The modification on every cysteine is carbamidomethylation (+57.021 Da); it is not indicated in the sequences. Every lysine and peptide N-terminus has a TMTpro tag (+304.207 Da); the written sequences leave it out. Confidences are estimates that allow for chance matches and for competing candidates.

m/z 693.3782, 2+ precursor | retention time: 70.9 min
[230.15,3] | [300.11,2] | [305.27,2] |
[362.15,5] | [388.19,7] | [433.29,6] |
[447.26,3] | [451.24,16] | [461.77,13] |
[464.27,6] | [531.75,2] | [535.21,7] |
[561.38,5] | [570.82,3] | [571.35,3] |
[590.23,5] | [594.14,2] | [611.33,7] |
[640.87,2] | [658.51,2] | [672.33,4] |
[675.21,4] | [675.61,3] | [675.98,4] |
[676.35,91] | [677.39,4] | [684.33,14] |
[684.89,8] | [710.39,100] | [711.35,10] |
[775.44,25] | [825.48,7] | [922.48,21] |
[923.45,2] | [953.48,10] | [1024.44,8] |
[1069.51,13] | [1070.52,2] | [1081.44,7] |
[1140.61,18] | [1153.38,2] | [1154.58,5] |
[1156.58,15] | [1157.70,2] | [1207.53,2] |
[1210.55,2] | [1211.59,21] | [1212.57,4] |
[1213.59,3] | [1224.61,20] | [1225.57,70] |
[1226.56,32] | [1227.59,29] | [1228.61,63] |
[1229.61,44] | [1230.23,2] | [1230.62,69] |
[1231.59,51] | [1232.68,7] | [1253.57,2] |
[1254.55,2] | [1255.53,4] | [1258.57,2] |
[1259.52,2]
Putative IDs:
- GAQDVFFAAR | 0.99
Formula: C57[13C]7H97N15[15N]2O17
Calculated monoisotopic mass: 1384.7424 Da
Precursor error: -0.4 ppm
Matched intensity: 42%
Neutral mass: 1384.742 Da
Order not shown by the fragments: none
Fragment matches:
[230.15,3] ? | [300.11,2] y3-17 | [305.27,2] ? |
[362.15,5] b1 | [388.19,7] ? | [433.29,6] b2 |
[447.26,3] y4-17 | [451.24,16] ? | [461.77,13] ? |
[464.27,6] y4 | [531.75,2] ? | [535.21,7] ? |
[561.38,5] b3 | [570.82,3] ? | [571.35,3] ? |
[590.23,5] ? | [594.14,2] ? | [611.33,7] y5 |
[640.87,2] ? | [658.51,2] ? | [672.33,4] ? |
[675.21,4] ? | [675.61,3] ? | [675.98,4] ? |
[676.35,91] b4 | [677.39,4] b4 iso1 | [684.33,14] prec-18^2 |
[684.89,8] ? | [710.39,100] y6 | [711.35,10] y6 iso1 |
[775.44,25] b5 | [825.48,7] y7 | [922.48,21] b6 |
[923.45,2] b6 iso1 | [953.48,10] y8 | [1024.44,8] y9 |
[1069.51,13] b7 | [1070.52,2] b7 iso1 | [1081.44,7] ? |
[1140.61,18] b8 | [1153.38,2] ? | [1154.58,5] ? |
[1156.58,15] ? | [1157.70,2] ? | [1207.53,2] ? |
[1210.55,2] ? | [1211.59,21] b9 | [1212.57,4] b9 iso1 |
[1213.59,3] ? | [1224.61,20] ? | [1225.57,70] ? |
[1226.56,32] ? | [1227.59,29] ? | [1228.61,63] ? |
[1229.61,44] ? | [1230.23,2] ? | [1230.62,69] ? |
[1231.59,51] ? | [1232.68,7] ? | [1253.57,2] ? |
[1254.55,2] ? | [1255.53,4] ? | [1258.57,2] ? |
[1259.52,2] ?

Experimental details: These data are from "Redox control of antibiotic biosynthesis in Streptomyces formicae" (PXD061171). The sample comes from Streptomyces formicae. The sample: material: whole-cell biomass; medium: SFM agar; time: 5 days growth. The peptides come from proteins digested with trypsin. Instrument: Orbitrap Eclipse (fragmentation by CID). Low-resolution MS/MS; allow 0.5 m/z on fragment masses.